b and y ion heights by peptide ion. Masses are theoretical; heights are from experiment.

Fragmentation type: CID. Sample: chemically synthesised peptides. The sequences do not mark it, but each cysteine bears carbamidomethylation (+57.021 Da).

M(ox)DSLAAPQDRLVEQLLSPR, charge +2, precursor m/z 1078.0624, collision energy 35
605.867, 1200 y10++
713.430, 800 y6+
775.936, 200 y13++
811.455, 200 y14++
842.473, 100 y7+
846.973, 100 y15++
903.515, 200 y16++
942.480, 100 b17++
945.398, 200 b9+
947.031, 9999 y17++
991.007, 100 b18++
1004.545, 300 y18++
1054.625, 400 y9+
1210.727, 1000 y10+
1442.694, 400 b13+

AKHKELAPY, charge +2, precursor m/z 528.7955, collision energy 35
182.081, 200 y1+
200.139, 1300 b2+
279.134, 7402 y2+
337.198, 200 b3+
350.171, 1100 y3+
389.732, 200 b7++
429.229, 4399 y7++
438.259, 2199 b8++
463.255, 300 y4+
465.293, 500 b4+
493.277, 500 y8++
592.298, 200 y5+
594.336, 300 b5+
707.420, 1700 b6+
720.393, 1400 y6+
778.457, 9999 b7+
857.452, 5800 y7+

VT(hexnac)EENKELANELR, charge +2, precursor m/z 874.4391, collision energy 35
288.203, 4099 y2+
358.208, 100 y6++
404.203, 500 b2+
417.246, 800 y3+
486.777, 200 y8++
531.289, 3401 y4+
543.799, 1000 y9++
602.326, 4599 y5+
608.320, 1999 y10++
609.298, 400 b9++
666.320, 400 b10++
672.841, 4199 y11++
715.410, 6601 y6+
730.841, 500 b11++
776.331, 1600 b5+
787.383, 1000 b12++
824.905, 2900 y12++
844.452, 9999 y7+
904.426, 200 b6+
972.547, 2400 y8+
1033.468, 800 b7+
1086.590, 3401 y9+
1146.552, 900 b8+
1215.633, 1700 y10+
1331.633, 200 b10+
1344.675, 1600 y11+
1460.675, 1200 b11+
1573.759, 100 b12+

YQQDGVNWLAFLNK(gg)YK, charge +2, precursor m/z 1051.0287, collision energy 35
310.176, 400 y2+
420.188, 500 b3+
535.215, 1500 b4+
552.314, 1500 y3+
592.236, 300 b5+
648.859, 700 y9++
666.357, 4399 y4+
691.305, 1200 b6+
705.880, 200 y10++
779.441, 4799 y5+
783.925, 300 y12++
805.348, 900 b7+
841.438, 200 y13++
896.444, 500 b14++
905.468, 2700 y14++
926.509, 7900 y6+
969.497, 600 y15++
977.976, 600 b15++
991.427, 1500 b8+
997.547, 9999 y7+
1104.511, 1400 b9+
1110.631, 5200 y8+
1175.548, 1800 b10+
1296.710, 3601 y9+
1322.616, 1500 b11+
1410.753, 7001 y10+
1435.700, 900 b12+
1509.821, 600 y11+
1549.743, 700 b13+
1566.843, 3300 y12+
1681.870, 1400 y13+
1791.881, 700 b14+
1809.928, 600 y14+

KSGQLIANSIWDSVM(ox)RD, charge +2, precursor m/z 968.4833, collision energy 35
514.298, 1333 b5+
599.833, 666 b11++
623.282, 8666 y5+
627.382, 3332 b6+
698.420, 1999 b7+
738.309, 2666 y6+
812.462, 1333 b8+
860.920, 2666 y15++
899.495, 1333 b9+
901.965, 6664 b16++
904.436, 1999 y16++
924.388, 5331 y7+
1012.579, 2666 b10+
1037.472, 1999 y8+
1124.504, 2666 y9+
1198.658, 1999 b11+
1238.547, 3999 y10+
1309.584, 7997 y11+
1313.685, 9999 b12+
1422.668, 3332 y12+
1499.785, 666 b14+
1535.752, 1333 y13+

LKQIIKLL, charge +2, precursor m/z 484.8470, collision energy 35
242.186, 5297 b2+
243.686, 1400 y4++
245.186, 1800 y2+
298.710, 300 b5++
300.228, 200 y5++
362.758, 1300 b6++
364.257, 300 y6++
370.245, 5898 b3+
373.281, 3000 y3+
419.300, 7299 b7++
428.305, 9999 y7++
596.413, 4099 b5+
599.449, 5000 y5+
724.508, 2600 b6+
727.508, 6801 y6+
837.592, 3000 b7+
855.603, 7402 y7+

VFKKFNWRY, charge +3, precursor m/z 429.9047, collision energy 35
182.081, 200 y1+
247.144, 800 b2+
325.705, 200 b5++
338.182, 200 y2+
393.190, 100 y5++
457.238, 1899 y6++
521.285, 9999 y7++
524.262, 500 y3+
553.817, 100 b8++
594.819, 8998 y8++
638.305, 400 y4+
785.373, 700 y5+
913.468, 700 y6+

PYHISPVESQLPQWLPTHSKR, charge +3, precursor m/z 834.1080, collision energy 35
363.206, 100 y6++
390.246, 200 y3+
398.182, 1200 b3+
462.235, 200 b8++
511.266, 1100 b4+
512.788, 600 y8++
527.305, 200 y4+
569.780, 300 b10++
598.298, 1100 b5+
625.344, 2300 y10++
626.322, 500 b11++
628.353, 300 y5+
674.848, 100 b12++
681.886, 300 y11++
695.351, 200 b6+
725.405, 3100 y6+
738.878, 300 b13++
745.915, 300 y12++
789.431, 1200 y13++
794.420, 600 b7+
838.489, 400 y7+
853.952, 200 y14++
888.459, 500 b15++
903.487, 100 y15++
923.462, 500 b8+
952.013, 5200 y16++
987.510, 700 b17++
995.529, 9999 y17++
1010.494, 100 b9+
1024.569, 900 y8+
1052.071, 5497 y18++
1056.039, 200 b18++
1099.555, 200 b19++
1120.600, 1899 y19++
1138.553, 400 b10+
1152.627, 300 y9+
1163.603, 900 b20++
1249.680, 1500 y10+
1251.637, 1500 b11+

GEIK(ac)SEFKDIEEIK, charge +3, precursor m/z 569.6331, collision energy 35
187.071, 600 b2+
260.197, 400 y2+
300.155, 300 b3+
437.748, 300 y7++
470.261, 600 b4+
511.282, 500 y8++
518.282, 400 y4+
538.767, 200 b9++
557.293, 3100 b5+
595.309, 200 b10++
619.319, 2400 y10++
631.366, 200 y5+
659.830, 100 b11++
686.336, 200 b6+
704.372, 4099 y11++
724.351, 300 b12++
746.393, 500 y6+
760.914, 9999 y12++
833.404, 100 b7+